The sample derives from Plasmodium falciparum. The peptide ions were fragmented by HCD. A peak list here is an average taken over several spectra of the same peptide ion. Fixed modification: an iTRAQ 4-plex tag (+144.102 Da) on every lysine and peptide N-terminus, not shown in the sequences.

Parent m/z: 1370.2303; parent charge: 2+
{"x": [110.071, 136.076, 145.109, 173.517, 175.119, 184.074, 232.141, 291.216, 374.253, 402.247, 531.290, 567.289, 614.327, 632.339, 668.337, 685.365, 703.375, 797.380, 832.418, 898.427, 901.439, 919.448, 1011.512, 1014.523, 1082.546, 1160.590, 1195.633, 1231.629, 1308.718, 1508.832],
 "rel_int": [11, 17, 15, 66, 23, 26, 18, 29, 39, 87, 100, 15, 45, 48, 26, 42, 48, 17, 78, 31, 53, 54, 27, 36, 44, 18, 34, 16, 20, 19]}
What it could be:
* SAVETAESIQASLIIALTETGYTAR, 99%
Monoisotopic mass: 2738.4460 Da | Stretches of unproven order: A2-V3, I9-Q10, S12-L13, G21-A24
Fragment ions: {"imm Y": 136.076, "intact tag": 145.109, "y1": 175.119, "b1": 232.141, "a3": 374.253, "b3": 402.247, "b4": 531.290, "y5": 567.289, "b5-H2O": 614.327, "b5": 632.339, "y6": 668.337, "b6-H2O": 685.365, "b6": 703.375, "y7": 797.380, "b7": 832.418, "y8": 898.427, "b8-H2O": 901.439, "b8": 919.448, "y9": 1011.512, "b9-H2O": 1014.523, "y10": 1082.546, "b10": 1160.590, "y11": 1195.633, "b11": 1231.629, "y12": 1308.718, "y14": 1508.832}